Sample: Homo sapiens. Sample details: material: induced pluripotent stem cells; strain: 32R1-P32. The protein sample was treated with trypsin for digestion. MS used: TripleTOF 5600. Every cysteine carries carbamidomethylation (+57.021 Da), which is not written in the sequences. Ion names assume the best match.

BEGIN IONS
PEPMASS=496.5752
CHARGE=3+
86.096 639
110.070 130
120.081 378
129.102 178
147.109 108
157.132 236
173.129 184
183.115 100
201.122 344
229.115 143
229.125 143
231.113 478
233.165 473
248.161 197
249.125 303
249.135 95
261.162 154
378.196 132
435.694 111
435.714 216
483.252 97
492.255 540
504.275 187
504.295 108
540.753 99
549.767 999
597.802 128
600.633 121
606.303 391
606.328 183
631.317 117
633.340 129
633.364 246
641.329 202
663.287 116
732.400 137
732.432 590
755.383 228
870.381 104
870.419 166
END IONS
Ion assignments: 86.096 (imm L/I); 110.070 (imm H); 120.081 (imm F); 129.102 (y1-H2O); 233.165 (FL-CO internal); 248.161 (y2); 249.125 (a2); 261.162 (FL internal); 378.196 (y7^2); 435.714 (y8^2); 483.252 (y9-H2O^2); 492.255 (y9^2); 504.275 (y5); 540.753 (y10-H2O^2); 549.767 (y10^2); 597.802 (y11-NH3^2); 606.303 (y11^2); 641.329 (y6); 755.383 (y7); 870.419 (y8)
Sequence: EFLDLDNHNAATK
Certainty: very strong, 99%
Formula: C64H98N18O23; Intensity explained: 61%; Backbone bonds with an ion: 8 of 12; Protein: Chromatin remodeling regulator CECR2 (CECR2, Q9BXF3); Taxon: Homo sapiens; Neutral mass: 1486.704 Da; Order taken from the database: E1-F2, N9-A11, T12-K13